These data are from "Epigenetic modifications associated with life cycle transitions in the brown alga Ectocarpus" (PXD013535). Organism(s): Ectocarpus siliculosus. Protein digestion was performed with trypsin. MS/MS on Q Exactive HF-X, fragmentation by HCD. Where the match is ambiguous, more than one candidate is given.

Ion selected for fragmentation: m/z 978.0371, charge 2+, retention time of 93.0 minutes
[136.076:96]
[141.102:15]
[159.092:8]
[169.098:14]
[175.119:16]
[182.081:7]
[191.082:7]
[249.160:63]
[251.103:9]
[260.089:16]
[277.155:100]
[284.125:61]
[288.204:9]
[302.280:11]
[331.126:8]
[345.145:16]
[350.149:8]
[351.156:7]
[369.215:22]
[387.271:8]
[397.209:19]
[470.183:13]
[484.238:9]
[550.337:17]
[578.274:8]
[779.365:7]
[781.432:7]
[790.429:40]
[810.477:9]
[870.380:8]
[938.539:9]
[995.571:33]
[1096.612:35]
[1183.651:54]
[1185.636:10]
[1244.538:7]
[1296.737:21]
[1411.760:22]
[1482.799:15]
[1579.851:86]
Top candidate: YLVPADLSTGQFIYVIR
Match probability: 99%
Next best: none
Chemical formula: C93H143N21O25; Error: +1.7 ppm; Explained intensity: 79%; Measured neutral mass: 1954.060 Da; Residues whose order the peaks leave open: Y1-L2, G10-I13
Marked peaks:
136.076 → immonium Y
141.102 → PA-CO internal
169.098 → PA internal
175.119 → y1
249.160 → a2
277.155 → b2
284.125 → PAD internal
288.204 → y2
387.271 → y3
397.209 → PADL internal
484.238 → PADLS internal
550.337 → y4
790.429 → y14++
995.571 → y8
1096.612 → y9
1183.651 → y10
1296.737 → y11
1411.760 → y12
1482.799 → y13
1579.851 → y14